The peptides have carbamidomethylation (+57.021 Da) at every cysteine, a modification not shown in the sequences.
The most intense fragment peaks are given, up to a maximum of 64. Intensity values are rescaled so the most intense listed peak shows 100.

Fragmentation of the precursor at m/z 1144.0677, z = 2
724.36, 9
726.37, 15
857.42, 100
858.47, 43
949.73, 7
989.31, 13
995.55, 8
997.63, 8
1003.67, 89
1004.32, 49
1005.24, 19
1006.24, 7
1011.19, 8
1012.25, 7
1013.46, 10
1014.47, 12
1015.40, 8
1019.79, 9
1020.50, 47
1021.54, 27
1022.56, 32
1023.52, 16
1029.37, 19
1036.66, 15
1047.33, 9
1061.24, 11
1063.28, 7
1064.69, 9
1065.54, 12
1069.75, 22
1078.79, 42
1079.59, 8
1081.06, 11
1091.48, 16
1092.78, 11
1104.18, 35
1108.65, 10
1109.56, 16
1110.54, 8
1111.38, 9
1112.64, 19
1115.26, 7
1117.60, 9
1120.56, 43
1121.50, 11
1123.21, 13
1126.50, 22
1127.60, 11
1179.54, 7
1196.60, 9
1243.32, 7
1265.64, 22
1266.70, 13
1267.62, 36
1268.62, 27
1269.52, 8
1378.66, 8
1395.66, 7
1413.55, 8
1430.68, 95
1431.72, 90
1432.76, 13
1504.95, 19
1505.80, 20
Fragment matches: b6 (724.36); y8 (857.42); y8 13C (858.47); y9 (1020.50); y9 13C (1021.54); b9 (1022.56); b9 13C (1023.52); b20(2+) (1078.79); y10 or b10-18 (1091.48); b10 (1109.56); b10 13C (1110.54); b11-17 (1179.54); b11 (1196.60); y12 (1265.64); y12 13C (1266.70); b12 (1267.62); b12 13C (1268.62); y13 (1378.66); b13-17 (1413.55); b13 (1430.68); b13 13C (1431.72)
Leading candidate: YFGKLDGQISSAYPSQEGQVL, 99%
PTMs: none | Elemental formula: C103H155N25O34 | Theoretical neutral mass: 2286.1168 Da | Precursor error: +1.8 ppm | Protein's organism: Homo sapiens

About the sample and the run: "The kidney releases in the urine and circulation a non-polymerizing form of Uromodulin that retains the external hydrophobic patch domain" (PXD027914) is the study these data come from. In terms of species, the sample is from Homo sapiens. Sample conditions: method: Orbitrap Fusion Lumos, chymotrypsin digest, CID. Proteins were cut into peptides with chymotrypsin. For these spectra the fragmentation method was CID. MS2 resolution: low (0.5 m/z tolerance).